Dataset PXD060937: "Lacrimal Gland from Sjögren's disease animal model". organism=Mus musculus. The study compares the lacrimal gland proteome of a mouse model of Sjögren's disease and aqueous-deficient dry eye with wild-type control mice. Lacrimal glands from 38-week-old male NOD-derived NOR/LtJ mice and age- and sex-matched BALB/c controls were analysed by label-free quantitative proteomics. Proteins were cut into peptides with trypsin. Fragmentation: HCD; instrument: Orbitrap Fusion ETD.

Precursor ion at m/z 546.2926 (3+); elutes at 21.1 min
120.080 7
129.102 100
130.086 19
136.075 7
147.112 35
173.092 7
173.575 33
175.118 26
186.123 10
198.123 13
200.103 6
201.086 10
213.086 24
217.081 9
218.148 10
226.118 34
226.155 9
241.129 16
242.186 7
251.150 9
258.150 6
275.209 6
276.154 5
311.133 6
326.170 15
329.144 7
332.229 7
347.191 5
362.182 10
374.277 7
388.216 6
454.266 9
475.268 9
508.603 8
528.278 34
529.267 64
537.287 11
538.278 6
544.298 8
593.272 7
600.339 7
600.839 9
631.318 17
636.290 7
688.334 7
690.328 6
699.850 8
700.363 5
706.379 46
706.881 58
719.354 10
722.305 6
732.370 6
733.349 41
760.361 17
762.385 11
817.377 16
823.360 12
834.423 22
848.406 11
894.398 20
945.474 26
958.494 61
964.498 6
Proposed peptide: PQPDLKPKPSSGTER
ID confidence: 0.90
Chemical formula: C70H117N21O24; Calculated monoisotopic mass: 1635.8580 Da; Precursor mass error: -1.3 ppm; Share of listed intensity explained: 31%; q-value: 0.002; Protein match: Cordon-bleu protein-like 1 (Cobll1, Q3UMF0); Organism: Mus musculus; Precursor neutral mass: 1635.856 Da; Cleavage: one end was not made by the enzyme
Interpreted peaks:
| m/z | ion |
|---|---|
| 175.12 | y(1) |
| 636.29 | y(6) |
| 733.35 | y(7) |
| 958.49 | y(9) |
| 600.34 | y(11) 2+ |
| 706.38 | y(13) 2+ |
| 226.12 | b(2) |
| 198.12 | a(2) |
| 326.17 | internal PDL |
| 329.14 | internal PSSG |
| 454.27 | internal PDLK |
| 600.84 | y(11) 2+ isotope |
| 706.88 | y(13) 2+ isotope |